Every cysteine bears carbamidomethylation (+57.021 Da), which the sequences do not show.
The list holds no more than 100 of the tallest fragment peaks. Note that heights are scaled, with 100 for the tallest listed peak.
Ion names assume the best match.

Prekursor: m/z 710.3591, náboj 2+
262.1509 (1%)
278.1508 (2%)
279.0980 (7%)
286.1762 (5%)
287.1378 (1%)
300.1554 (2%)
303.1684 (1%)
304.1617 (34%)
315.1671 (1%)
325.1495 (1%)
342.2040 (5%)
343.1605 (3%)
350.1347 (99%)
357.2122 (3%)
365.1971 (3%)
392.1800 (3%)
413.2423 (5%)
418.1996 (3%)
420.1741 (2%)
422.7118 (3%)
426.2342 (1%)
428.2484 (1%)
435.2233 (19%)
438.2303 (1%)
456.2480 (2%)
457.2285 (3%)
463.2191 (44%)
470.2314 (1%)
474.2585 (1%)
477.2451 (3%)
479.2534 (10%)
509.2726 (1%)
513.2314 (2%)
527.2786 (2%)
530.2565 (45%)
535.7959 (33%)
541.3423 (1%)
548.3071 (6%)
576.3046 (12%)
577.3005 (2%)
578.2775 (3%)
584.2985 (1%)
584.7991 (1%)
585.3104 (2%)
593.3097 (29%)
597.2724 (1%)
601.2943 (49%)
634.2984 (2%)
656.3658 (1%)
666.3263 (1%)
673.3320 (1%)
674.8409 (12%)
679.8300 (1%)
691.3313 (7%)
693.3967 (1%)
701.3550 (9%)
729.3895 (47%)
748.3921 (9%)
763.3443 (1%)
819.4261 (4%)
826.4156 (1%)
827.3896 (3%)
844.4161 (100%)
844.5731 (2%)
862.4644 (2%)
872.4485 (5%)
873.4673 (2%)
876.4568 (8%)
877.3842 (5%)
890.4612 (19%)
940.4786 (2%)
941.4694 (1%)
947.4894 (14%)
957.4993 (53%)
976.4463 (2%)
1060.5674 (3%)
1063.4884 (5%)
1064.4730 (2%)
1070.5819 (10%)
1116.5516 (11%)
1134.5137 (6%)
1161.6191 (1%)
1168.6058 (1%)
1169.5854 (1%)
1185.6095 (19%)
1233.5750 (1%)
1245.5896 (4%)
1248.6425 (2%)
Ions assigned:
m/z 304.1617: y(2)+ +ER
m/z 530.2565: y(4)+ +PE
m/z 601.2943: y(5)+ +A
m/z 729.3895: y(6)+ +K
m/z 365.1971: y(6)++
m/z 844.4161: y(7)+ +D
m/z 422.7118: y(7)++
m/z 957.4993: y(8)+ +I
m/z 479.2534: y(8)++
m/z 1070.5819: y(9)+ +L
m/z 535.7959: y(9)++
m/z 1185.6095: y(10)+ +D
m/z 593.3097: y(10)++
m/z 674.8409: y(11)++ +Y
m/z 350.1347: b(3)+ +AYD
m/z 463.2191: b(4)+ +L
m/z 576.3046: b(5)+ +I
m/z 691.3313: b(6)+ +D
m/z 819.4261: b(7)+ +K
m/z 890.4612: b(8)+ +A
m/z 1116.5516: b(10)+ +PE
m/z 1245.5896: b(11)+ +E
m/z 287.1378: y(2)-NH3+
m/z 513.2314: y(4)-NH3+
m/z 827.3896: y(7)-NH3+
m/z 940.4786: y(8)-NH3+
m/z 527.2786: y(9)-NH3++
m/z 584.2985: y(10)-H2O++
m/z 584.7991: y(10)-NH3++
m/z 666.3263: y(11)-NH3++
m/z 872.4485: b(8)-H2O+
m/z 435.2233: a(4)+
m/z 548.3071: a(5)+
m/z 862.4644: a(8)+
m/z 701.3550: parent-H2O++
m/z 279.0980: int(YD)
m/z 315.1671: int(DKA)
m/z 342.2040: int(DLI)
m/z 357.2122: int(IDK)
m/z 392.1800: int(YDL)
m/z 426.2342: int(KAPE)
m/z 428.2484: int(IDKA)
m/z 457.2285: int(DLID)
Assignment: AYDLIDKAPEER, high
Calculated monoisotopic mass: 1418.7042 Da
Error: -0.4 ppm
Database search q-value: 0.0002
Order not shown by the fragments: P9-E10

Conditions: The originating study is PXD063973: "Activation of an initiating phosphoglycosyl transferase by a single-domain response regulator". The biological source of the sample is Myxococcus xanthus DK 1622. Conditions of this sample: strain: DK1622 background; material: cells. The peptides come from proteins digested with trypsin. Spectra were acquired by HCD fragmentation; the instrument was Orbitrap Exploris 480.